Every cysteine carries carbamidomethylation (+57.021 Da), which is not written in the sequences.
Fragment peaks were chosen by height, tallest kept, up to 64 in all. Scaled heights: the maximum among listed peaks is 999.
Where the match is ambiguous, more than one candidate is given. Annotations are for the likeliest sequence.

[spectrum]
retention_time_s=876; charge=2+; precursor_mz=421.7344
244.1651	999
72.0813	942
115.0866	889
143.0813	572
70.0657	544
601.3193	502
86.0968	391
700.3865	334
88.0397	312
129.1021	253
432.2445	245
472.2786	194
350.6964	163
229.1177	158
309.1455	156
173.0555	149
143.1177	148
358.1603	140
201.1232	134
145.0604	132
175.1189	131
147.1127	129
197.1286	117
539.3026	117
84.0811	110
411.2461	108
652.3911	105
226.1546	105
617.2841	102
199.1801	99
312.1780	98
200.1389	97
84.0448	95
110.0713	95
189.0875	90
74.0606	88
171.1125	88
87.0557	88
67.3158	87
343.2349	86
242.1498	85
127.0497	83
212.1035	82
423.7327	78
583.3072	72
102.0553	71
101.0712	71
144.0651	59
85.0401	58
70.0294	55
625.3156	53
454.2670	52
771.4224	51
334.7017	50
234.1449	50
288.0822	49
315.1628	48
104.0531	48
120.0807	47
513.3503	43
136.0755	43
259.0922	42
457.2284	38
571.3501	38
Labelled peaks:
y1 147.1127
y2 244.1651
y3 343.2349
y4 472.2786
y5 601.3193
y6 700.3865
y6^2 350.6964
y7 771.4224
b2 143.0813
b3 242.1498
y1-H2O 129.1021
y2-H2O 226.1546
y4-H2O 454.2670
y5-H2O 583.3072
a2 115.0866
internal AV-CO 143.1177
internal AV 171.1125
internal VP 197.1286
internal VE-CO 201.1232
internal VE 229.1177
internal EE 259.0922
internal VEE 358.1603
internal VEEV 457.2284
imm. P 70.0657
imm. V 72.0813
imm. E-H2O 84.0448
imm. K-NH3 84.0811
imm. E 102.0553
Shortlist:
1. AAVEEVPK (99%)
Modified residues: none
Monoisotopic mass: 841.4545 Da
Precursor mass error: -0.3 ppm
Backbone bonds with an ion: 7 of 7
Source protein: 2-oxoisovalerate dehydrogenase subunit beta, mitochondrial (NEZAVI_LOCUS9753, A0A9P0HF72)
Location: 223-230
Residues the ladder does not order: none

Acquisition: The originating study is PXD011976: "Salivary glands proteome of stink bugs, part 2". organism=Nezara viridula. Proteins were digested with trypsin. Data acquired on Q Exactive Plus.